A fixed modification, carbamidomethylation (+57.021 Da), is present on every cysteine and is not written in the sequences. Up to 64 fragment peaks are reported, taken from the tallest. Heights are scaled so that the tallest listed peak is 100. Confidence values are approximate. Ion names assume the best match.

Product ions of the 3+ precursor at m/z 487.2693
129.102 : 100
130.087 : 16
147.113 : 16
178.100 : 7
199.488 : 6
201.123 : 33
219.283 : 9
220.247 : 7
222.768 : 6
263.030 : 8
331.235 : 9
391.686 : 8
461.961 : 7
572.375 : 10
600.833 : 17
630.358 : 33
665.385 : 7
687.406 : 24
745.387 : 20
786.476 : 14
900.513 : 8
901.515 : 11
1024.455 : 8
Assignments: y1-H2O (129.102); y1-NH3 (130.087); y1 (147.113); y3 (331.235); y5 (572.375); y11++ (600.833); y6 (687.406); y7 (786.476); y8 (900.513)
Likeliest peptide: MKGDKNVDIQALK
Posterior probability: 0.99
PTMs: none | Precursor mass error: -0.3 ppm | Matched intensity: 56% | Bond coverage: 7 of 12 | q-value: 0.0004 | Protein match: transketolase (LOC113499721, A0A7E5W6G7) | Position in protein: 1-13

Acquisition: Species of origin: Trichoplusia ni. The sample: strain: High Five cells; material: purified recombinant human UBR4/KCMF1/CALM1 complex with copurified insect proteins; extract: HisTrap affinity and size-exclusion purification. Digestion protease: Asp-N. Spectra from Orbitrap Exploris 480, fragmentation method HCD.